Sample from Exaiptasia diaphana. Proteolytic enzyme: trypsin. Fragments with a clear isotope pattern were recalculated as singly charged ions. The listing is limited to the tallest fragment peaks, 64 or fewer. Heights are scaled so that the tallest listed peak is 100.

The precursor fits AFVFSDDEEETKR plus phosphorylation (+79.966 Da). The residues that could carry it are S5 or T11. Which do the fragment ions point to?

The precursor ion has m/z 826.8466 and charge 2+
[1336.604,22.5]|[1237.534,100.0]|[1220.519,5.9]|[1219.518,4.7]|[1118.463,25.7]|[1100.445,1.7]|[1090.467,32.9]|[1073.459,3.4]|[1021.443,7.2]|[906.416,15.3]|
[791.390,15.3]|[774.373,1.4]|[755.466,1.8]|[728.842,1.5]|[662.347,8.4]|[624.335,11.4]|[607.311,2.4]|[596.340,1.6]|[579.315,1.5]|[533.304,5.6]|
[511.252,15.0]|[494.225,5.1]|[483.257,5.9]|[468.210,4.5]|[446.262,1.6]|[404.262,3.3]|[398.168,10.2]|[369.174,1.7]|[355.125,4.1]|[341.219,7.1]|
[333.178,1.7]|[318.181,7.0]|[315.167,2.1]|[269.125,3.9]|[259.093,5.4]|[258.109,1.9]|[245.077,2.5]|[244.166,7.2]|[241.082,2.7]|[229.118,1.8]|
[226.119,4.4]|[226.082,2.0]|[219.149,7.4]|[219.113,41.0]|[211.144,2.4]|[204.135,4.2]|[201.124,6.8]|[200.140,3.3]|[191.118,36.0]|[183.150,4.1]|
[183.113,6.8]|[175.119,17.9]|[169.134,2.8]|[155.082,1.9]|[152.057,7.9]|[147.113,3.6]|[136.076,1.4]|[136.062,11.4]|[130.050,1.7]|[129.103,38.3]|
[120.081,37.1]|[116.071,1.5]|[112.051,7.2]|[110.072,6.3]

S5 bears the modification, and the peptide is AFVFS(ph)DDEEETKR. What is seen for y5 at 662.347, y6 at 791.390 and y7 at 906.416 fits S5 and does not fit T11.

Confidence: firm
Labelled peaks:
- y10-H3PO4, 1237.534
- b2, 219.113
- imm F, 120.081
- a2, 191.118
- y9-H3PO4, 1090.467
- y11-H3PO4, 1336.604
- y1, 175.119
- y6, 791.390
- y7, 906.416
- y5, 662.347
- y8, 1021.443
- b3, 318.181
- y4, 533.304
- int EE, 259.093
- y3, 404.262
- int EE-H2O, 241.082
- int DE, 245.077